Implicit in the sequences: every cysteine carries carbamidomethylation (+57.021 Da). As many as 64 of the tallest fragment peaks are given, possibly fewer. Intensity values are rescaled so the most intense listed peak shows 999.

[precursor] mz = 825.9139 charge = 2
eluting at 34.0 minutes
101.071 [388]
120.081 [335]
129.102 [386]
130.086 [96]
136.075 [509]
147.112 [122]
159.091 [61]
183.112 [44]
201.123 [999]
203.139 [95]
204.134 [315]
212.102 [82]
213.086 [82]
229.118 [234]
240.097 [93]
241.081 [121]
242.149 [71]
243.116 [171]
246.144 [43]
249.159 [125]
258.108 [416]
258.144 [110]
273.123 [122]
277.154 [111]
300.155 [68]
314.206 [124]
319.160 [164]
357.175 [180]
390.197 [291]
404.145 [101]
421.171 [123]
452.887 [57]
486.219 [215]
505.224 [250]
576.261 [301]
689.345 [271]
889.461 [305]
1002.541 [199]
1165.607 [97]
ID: DIQEYLSILADADGK
Probability correct: 99%
Other contenders: -
Modified residues: none
Elemental formula: C72H115N17O27
Monoisotopic mass: 1649.8148 Da
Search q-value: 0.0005
Source protein: Apolipoprotein B (APOB, A0A3Q2HRX3)
Species: Equus caballus
Ions assigned:
- 101.071: imm(Q)
- 129.102: y1-H2O
- 130.086: y1-NH3
- 136.075: imm(Y)
- 147.112: y1
- 201.123: a2
- 204.134: y2
- 229.118: b2
- 240.097: internal-QE-H2O
- 242.149: internal-IQ
- 249.159: internal-YL-CO
- 258.108: internal-QE
- 277.154: internal-YL
- 300.155: internal-LAD
- 314.206: internal-LSI
- 319.160: y3
- 357.175: b3
- 390.197: y4
- 421.171: internal-QEY
- 486.219: b4
- 505.224: y5
- 576.261: y6
- 689.345: y7
- 889.461: y9
- 1002.541: y10
- 1165.607: y11

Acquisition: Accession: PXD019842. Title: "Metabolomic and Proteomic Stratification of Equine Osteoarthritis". Sample organism: Equus caballus. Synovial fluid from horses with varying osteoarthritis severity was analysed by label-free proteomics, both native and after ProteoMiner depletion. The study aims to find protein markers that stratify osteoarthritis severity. Protein cleavage by trypsin. The data come from Q Exactive.